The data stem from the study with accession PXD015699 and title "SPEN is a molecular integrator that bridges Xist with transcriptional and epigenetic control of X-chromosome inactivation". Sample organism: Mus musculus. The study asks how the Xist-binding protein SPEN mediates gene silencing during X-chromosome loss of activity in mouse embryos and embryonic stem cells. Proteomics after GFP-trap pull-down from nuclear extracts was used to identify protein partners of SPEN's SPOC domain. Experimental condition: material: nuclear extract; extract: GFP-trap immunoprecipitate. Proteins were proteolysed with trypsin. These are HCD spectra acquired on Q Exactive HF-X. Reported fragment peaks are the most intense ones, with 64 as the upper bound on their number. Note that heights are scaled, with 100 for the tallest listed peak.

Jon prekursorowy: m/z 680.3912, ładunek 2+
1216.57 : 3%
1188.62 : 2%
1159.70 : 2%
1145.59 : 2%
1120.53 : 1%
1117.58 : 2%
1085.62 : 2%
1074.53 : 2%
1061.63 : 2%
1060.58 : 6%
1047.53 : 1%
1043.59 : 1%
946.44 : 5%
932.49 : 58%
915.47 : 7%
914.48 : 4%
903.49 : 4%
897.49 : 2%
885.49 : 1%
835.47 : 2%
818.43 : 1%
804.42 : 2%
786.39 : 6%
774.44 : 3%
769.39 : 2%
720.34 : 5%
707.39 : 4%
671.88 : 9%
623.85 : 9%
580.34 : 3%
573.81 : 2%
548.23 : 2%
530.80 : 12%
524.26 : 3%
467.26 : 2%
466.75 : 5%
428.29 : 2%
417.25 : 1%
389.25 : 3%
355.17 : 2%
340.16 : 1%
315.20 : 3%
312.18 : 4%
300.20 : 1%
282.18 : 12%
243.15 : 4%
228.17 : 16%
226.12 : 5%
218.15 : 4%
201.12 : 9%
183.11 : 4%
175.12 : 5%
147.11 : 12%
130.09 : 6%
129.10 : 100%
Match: ISVKPQNGFNKK, very high, 99%
PTMs: none | Bond coverage: 7 of 11 | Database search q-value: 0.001 | Taxon: Mus musculus | Stretches of unproven order: P5-Q6, N7-F9, N10-K11
Peak labels:
1216.57 : 3% (?)
1188.62 : 2% (?)
1159.70 : 2% (?)
1145.59 : 2% (?)
1120.53 : 1% (?)
1117.58 : 2% (?)
1085.62 : 2% (?)
1074.53 : 2% (?)
1061.63 : 2% (?)
1060.58 : 6% (y9)
1047.53 : 1% (?)
1043.59 : 1% (?)
946.44 : 5% (?)
932.49 : 58% (y8)
915.47 : 7% (y8-17)
914.48 : 4% (?)
903.49 : 4% (?)
897.49 : 2% (?)
885.49 : 1% (?)
835.47 : 2% (?)
818.43 : 1% (?)
804.42 : 2% (?)
786.39 : 6% (?)
774.44 : 3% (?)
769.39 : 2% (?)
720.34 : 5% (?)
707.39 : 4% (y6)
671.88 : 9% (p-17(2+))
623.85 : 9% (y11(2+))
580.34 : 3% (y10(2+))
573.81 : 2% (?)
548.23 : 2% (?)
530.80 : 12% (y9(2+))
524.26 : 3% (?)
467.26 : 2% (?)
466.75 : 5% (y8(2+))
428.29 : 2% (b4)
417.25 : 1% (?)
389.25 : 3% (y3)
355.17 : 2% (?)
340.16 : 1% (PQN internal)
315.20 : 3% (SVK internal)
312.18 : 4% (?)
300.20 : 1% (b3)
282.18 : 12% (b3-18)
243.15 : 4% (NK internal)
228.17 : 16% (VK internal)
226.12 : 5% (PQ internal)
218.15 : 4% (?)
201.12 : 9% (b2)
183.11 : 4% (b2-18)
175.12 : 5% (?)
147.11 : 12% (y1)
130.09 : 6% (y1-17)
129.10 : 100% (y1-18)